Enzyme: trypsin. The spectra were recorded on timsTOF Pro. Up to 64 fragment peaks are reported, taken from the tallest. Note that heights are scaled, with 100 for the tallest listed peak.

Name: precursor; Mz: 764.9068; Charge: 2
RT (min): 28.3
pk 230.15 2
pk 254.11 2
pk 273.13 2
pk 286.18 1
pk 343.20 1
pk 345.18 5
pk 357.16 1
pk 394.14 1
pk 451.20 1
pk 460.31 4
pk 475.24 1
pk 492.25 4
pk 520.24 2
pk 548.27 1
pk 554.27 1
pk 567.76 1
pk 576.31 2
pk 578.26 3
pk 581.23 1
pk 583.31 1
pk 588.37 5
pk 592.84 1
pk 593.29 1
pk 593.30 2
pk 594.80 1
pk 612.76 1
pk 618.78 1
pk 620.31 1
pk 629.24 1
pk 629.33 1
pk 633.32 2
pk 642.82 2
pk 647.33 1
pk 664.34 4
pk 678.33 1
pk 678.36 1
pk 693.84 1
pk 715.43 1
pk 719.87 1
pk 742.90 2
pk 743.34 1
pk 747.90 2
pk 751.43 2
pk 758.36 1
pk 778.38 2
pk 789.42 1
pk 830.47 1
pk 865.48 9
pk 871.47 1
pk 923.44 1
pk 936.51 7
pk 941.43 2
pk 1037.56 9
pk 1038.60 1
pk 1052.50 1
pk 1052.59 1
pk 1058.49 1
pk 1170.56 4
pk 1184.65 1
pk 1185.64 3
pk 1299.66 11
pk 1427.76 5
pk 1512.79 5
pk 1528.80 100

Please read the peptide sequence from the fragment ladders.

With a charge of 2+, the precursor at m/z 764.9068 amounts to 1527.799 Da as a neutral molecule.

y series, reading in from the C-terminus, initial value water plus a proton (19.018):
y(n) 460.31: +441.29 = an unresolved gap
y(n) 588.37: +128.06 = Q
y(n) 751.43: +163.06 = Y
y(n) 865.48: +114.05 = N
y(n) 936.51: +71.03 = A
y(n) 1037.56: +101.05 = T
y(n) 1299.66: +262.10 = a gap that may be D + F, or M + M (this step gives no order)
y(n) 1427.76: +128.10 = K
From the final y ion to the whole peptide (MH+): 101.05 = T

b ladder from the N-terminus, baseline proton = 1.007:
b2 230.15: +229.14 = a gap that may be K + T (this step gives no order)
b3 345.18: +115.03 = D
b4 492.25: +147.07 = F
b5 593.29: +101.04 = T
b6 664.34: +71.05 = A
b7 778.38: +114.04 = N
b8 941.43: +163.05 = Y

That gives TKDFTANYQ(441.29 Da); these steps do not settle the rest.

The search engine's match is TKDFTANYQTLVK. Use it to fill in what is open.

441.29 = TLVK (calculated 441.295)
Calculated mass 1527.793 Da; observed 1527.799 Da.

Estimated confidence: almost certain
Matched peaks: 460.31 y4+; 588.37 y5+; 751.43 y6+; 865.48 y7+; 936.51 y8+; 1037.56 y9+; 1184.65 y10+; 1299.66 y11+; 1427.76 y12+; 230.15 b2+; 345.18 b3+; 492.25 b4+; 593.29 b5+; 664.34 b6+; 778.38 b7+; 941.43 b8+; 1170.56 b10+; 923.44 b8-H2O+; 633.32 b11-H2O++; 1528.80 precursor+; 343.20 internal-QTL